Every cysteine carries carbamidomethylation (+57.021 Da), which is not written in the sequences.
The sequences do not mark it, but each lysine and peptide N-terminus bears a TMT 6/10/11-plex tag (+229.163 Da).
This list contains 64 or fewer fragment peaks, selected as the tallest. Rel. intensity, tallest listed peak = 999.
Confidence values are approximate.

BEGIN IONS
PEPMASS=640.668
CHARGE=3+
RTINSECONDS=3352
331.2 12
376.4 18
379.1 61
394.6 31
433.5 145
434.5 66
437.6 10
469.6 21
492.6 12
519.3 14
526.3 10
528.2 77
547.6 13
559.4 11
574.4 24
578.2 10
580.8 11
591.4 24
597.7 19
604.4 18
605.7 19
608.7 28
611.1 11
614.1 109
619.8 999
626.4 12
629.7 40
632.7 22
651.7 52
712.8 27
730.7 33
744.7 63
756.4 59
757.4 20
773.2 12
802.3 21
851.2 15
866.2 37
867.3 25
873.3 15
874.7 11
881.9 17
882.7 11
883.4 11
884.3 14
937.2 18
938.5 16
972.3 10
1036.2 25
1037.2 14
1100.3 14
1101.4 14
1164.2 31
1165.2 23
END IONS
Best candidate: TLCM[Oxidation]DAVQHWGK - firm, 99%
PTMs: oxidation on M4
Calculated monoisotopic mass: 1918.9799 Da
From protein: Maltase-glucoamylase (MGAM, O43451)
Location: 567-578
Organism: Homo sapiens
Measured neutral mass: 1918.982 Da
Residues the ladder does not order: T1-D5, A6-V7, H9-K12
Annotation: y4 at 756.4, y4 iso1 at 757.4, b5 at 866.2, b5 iso1 at 867.3, b7 at 1036.2, b7 iso1 at 1037.2

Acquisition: The sample derives from Homo sapiens. The study tests whether modulating Wnt signalling (WNT3A, WNT4, WNT5A, WNT5B, WNT5A plus WNT5B, or the tankyrase inhibitor G007-LK) helps hiPSC-derived stage 7 insulin-producing cells mature toward adult human islets. Cells from three hiPSC lines at stages S6, S7 day 7, S7 day 14 and Wnt-modulated S7 cells, together with pooled adult human islets, were compared by TMT 11-plex global proteomics. Each LC-MS run is one basic-pH fraction of a multiplexed pool, so each run holds all conditions. Experimental condition: run type: fraction series; material: hiPSC-derived pancreatic endocrine cells and adult pancreatic islets (mixed in TMT pool); extract: basic pH reversed-phase peptide fraction. For digestion, trypsin was used. Instrument = Orbitrap Fusion; fragmentation = CID. Fragment m/z values are accurate only to about 0.5.